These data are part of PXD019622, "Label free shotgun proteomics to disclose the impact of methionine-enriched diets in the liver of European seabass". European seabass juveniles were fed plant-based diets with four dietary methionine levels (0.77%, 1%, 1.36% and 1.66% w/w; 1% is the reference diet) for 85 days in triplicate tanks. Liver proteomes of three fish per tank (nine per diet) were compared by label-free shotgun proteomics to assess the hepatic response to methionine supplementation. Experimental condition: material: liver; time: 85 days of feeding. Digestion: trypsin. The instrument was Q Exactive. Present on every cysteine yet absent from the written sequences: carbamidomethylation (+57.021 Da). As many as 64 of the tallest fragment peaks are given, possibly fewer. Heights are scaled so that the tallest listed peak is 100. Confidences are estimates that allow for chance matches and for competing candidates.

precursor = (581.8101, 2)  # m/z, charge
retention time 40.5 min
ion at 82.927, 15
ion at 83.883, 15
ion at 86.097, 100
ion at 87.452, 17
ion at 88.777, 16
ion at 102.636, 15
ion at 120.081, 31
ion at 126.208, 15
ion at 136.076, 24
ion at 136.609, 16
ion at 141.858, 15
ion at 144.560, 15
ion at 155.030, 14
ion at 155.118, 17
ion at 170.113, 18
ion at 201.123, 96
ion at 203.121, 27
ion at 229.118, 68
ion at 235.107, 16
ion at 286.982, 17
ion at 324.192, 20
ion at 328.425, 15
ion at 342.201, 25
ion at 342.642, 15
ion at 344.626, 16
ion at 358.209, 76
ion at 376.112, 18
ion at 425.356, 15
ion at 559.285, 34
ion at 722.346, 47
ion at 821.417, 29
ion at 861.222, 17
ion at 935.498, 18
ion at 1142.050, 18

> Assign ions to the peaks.
- 358.21: y4
- 559.29: y6 +NS
- 722.35: y7 +Y
- 821.42: y8 +V
- 229.12: b2 +EV
- 342.20: b3 +L
- 324.19: b3-H2O
- 201.12: a2
- 86.10: imm L/I
- 136.08: imm Y

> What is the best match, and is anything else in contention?
EVLVYNSPGGK
Reliability: almost certain
Close rivals: none

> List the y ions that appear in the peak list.
y4, y6, y7 and y8.

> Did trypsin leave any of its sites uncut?
The peptide contains none.

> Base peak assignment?
mz=86.097; ion=imm L/I; description=the immonium ion of leucine or isoleucine